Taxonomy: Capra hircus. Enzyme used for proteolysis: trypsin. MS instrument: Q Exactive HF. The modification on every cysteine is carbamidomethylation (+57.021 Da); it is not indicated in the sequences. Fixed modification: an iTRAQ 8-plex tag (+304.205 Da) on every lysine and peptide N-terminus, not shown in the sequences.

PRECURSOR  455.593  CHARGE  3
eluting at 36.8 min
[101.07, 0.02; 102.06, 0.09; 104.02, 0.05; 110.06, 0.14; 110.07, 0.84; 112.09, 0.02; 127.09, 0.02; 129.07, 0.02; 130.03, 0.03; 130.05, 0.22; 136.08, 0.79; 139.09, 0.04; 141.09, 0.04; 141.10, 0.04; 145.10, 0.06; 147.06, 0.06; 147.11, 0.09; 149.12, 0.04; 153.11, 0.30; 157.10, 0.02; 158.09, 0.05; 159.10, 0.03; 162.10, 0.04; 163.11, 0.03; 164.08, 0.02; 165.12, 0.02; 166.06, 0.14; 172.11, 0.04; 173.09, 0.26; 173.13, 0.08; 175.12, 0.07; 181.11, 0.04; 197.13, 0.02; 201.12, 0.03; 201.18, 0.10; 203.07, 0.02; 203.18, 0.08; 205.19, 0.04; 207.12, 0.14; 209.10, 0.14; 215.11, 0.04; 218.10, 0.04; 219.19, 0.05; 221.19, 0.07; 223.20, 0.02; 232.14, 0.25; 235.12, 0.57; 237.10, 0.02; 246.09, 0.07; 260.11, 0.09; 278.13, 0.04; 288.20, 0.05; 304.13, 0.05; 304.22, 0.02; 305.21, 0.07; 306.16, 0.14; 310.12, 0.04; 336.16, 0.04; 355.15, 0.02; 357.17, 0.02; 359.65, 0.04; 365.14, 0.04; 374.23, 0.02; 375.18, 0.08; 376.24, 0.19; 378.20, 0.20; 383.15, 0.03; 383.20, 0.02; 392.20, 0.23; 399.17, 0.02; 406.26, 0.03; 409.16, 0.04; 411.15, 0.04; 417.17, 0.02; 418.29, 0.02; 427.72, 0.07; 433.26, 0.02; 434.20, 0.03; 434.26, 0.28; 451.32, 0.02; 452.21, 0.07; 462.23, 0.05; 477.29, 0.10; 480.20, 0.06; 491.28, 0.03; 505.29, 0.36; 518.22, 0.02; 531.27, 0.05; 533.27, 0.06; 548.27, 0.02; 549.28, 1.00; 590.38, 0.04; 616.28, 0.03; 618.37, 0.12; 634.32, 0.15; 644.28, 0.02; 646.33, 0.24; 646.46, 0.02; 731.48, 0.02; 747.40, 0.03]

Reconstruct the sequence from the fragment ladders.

Precursor record: m/z 455.593 | charge 3+ | neutral mass 1363.757 Da.

Series: y; read from: C-terminus; start: water plus a proton (19.018):
y1 175.12: +156.10 = R
y2 232.14: +57.02 = G
y4 434.20: +202.06 = maybe A + M, or D + S; order not shown
y5 533.27: +99.07 = V
y6 634.32: +101.05 = T
y7 747.40: +113.08 = L/I
Difference between MH+ and the last y ion: 617.36 = a gap, left open

b series from the N-terminal end, starting value H+ (1.007):
b1 376.24: +375.23 = A with the terminal +304.21
b2 505.29: +129.05 = E
b3 618.37: +113.08 = L/I

These steps get as far as AELLTV(202.06 Da)GR, leaving the gaps open. Any L could be I.

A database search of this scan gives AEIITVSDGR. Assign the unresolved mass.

Gap 202.06 -> SD (202.059)
The whole peptide comes to 1363.761 Da, against 1363.757 measured.

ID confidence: almost certain
Ion assignments:
m/z 102.06: imm. E
m/z 112.09: imm. R-NH3
m/z 158.09: y1-NH3+
m/z 175.12: y1+
m/z 215.11: y2-NH3+
m/z 232.14: y2+
m/z 376.24: b1+
m/z 417.17: y4-NH3+
m/z 434.20: y4+
m/z 477.29: a2+
m/z 505.29: b2+
m/z 533.27: y5+
m/z 590.38: a3+
m/z 618.37: b3+
m/z 634.32: y6+
m/z 747.40: y7+